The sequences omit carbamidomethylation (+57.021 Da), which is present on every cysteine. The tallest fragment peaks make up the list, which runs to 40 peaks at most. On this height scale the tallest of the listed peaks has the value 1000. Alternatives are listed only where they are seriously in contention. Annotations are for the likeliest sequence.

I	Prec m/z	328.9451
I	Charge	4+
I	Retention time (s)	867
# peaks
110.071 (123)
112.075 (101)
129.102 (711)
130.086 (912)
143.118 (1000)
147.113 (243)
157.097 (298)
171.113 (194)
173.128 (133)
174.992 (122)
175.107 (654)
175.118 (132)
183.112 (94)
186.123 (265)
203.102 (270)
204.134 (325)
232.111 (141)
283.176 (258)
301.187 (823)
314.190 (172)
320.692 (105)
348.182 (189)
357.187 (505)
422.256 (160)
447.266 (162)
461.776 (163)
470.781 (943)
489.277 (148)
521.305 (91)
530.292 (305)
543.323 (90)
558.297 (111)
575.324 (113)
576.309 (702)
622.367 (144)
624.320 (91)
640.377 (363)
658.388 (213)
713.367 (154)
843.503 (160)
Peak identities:
- 147.11: y1
- 204.13: y2
- 301.19: y3
- 530.29: y6
- 658.39: y7
- 843.50: y9
- 422.26: y9^2+
- 470.78: y10^2+
- 314.19: y10^3+
- 521.31: y11^2+
- 171.11: b2
- 129.10: y1-H2O
- 130.09: y1-NH3
- 186.12: y2-H2O
- 283.18: y3-H2O
- 640.38: y7-H2O
- 320.69: y7-H2O^2+
- 461.78: y10-H2O^2+
- 447.27: b10-H2O^2+
- 143.12: a2
- 175.11: internal TT-CO
- 203.10: internal TT
Proposed peptide: AVTTPGKKGATPGK
Estimated confidence: confident
Modifications: none | Formula: C57H101N17O18 | Theoretical neutral mass: 1311.7510 Da | Mass error: +0.2 ppm | Bonds covered: 9 of 13 | Source protein: Nucleolin (NCL, P19338) | Protein positions: 103-116 | Taxon: Homo sapiens

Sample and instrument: The sample was taken from Homo sapiens. Recorded for this sample: clinical group: histologically normal; time: adult; material: gallbladder; extract: basic reversed-phase peptide fractionation; method: basic reversed-phase fractionation, LTQ Orbitrap Elite; fraction: 16. Digestion of the proteins employed trypsin. Dissociation method: HCD.